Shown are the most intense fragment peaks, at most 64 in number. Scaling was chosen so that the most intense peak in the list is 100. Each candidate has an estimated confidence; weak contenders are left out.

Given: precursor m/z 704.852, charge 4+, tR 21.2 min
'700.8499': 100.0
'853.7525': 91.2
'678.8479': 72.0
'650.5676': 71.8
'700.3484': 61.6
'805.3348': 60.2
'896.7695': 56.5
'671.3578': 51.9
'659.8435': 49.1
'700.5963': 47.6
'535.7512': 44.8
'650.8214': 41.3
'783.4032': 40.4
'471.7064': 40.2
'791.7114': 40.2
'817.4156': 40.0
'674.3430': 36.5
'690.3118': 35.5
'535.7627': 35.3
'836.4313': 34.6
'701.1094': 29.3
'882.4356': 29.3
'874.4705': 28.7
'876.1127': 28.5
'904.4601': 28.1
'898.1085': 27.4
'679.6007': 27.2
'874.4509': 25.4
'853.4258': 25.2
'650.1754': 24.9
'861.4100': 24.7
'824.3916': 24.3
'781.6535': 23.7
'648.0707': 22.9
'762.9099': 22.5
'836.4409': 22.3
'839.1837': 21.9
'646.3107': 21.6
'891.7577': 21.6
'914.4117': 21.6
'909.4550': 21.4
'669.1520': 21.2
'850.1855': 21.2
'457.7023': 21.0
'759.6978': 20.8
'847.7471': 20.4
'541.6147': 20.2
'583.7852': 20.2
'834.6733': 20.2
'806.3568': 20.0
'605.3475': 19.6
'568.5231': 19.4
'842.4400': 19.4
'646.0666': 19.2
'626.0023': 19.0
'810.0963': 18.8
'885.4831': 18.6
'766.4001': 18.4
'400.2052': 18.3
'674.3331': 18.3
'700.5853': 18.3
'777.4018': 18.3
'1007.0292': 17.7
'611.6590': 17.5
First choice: KEVSMDDHKLSLDELHRKYGTDLS 0.90
Modified residues: none
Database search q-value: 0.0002
Order taken from the database: V3-S4, M5-D6, S11-D13, E14-R17, K18-L23
Fragment assignments: y7+ (783.4032); y11++ (659.8435); y14++ +SLD (817.4156); y17+++ +HKL (671.3578); y20+++ +MDD (791.7114); y22+++ +VS (853.7525); y23+++ +E (896.7695); b6+ (690.3118); b7+ +D (805.3348); b8++ +H (471.7064); b9++ +K (535.7512); b23+++ (904.4601); b10-NH3++ (583.7852); precursor-H2O++++ (700.3484); precursor-NH3++++ (700.5963); precursor-NH3++++ M+1 (700.8499)

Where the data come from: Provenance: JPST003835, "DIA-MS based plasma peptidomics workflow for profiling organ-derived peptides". organism=Mus musculus. Endogenous peptide extraction from mouse plasma (6 µL equivalent) and organs (400 µg equivalent); timsTOF HT LC-MS with DDA and DIA acquisition; some liver DDA runs compare precursor charge ranges 1-5 and 2-5. The peptides were not produced by a protease digestion step. Recorded on timsTOF HT.